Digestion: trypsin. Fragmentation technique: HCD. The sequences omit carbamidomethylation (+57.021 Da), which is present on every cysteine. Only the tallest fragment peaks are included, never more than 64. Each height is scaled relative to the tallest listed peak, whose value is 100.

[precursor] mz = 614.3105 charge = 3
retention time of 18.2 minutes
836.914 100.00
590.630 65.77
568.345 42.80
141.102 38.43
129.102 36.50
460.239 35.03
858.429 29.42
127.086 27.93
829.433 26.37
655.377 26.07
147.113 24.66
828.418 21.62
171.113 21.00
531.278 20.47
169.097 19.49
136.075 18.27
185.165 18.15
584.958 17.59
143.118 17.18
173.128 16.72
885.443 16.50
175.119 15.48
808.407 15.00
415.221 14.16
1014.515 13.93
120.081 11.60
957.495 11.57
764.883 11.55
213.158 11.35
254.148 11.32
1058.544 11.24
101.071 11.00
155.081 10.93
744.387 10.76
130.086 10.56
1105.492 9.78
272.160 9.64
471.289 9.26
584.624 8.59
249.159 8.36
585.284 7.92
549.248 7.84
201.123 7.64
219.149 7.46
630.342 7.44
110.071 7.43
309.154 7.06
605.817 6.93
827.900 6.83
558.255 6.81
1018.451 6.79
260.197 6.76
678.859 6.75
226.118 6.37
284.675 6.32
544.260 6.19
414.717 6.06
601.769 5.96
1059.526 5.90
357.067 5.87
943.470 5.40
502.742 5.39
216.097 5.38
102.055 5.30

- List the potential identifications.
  {"APGSGDRVSGSSQSPPNLK": "99%"}

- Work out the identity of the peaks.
  101.071 imm(Q); 129.102 y1-H2O; 130.086 y1-NH3; 141.102 a2; 147.113 y1; 169.097 b2; 226.118 b3; 260.197 y2; 284.675 y5^2; 309.154 internal PPN; 471.289 y4; 568.345 y5; 590.630 y18^3; 655.377 y6; 678.859 y13^2; 764.883 y15^2; 808.407 y16^2; 827.900 y17-H2O^2; 836.914 y17^2; 885.443 y18^2; 957.495 y9; 1014.515 y10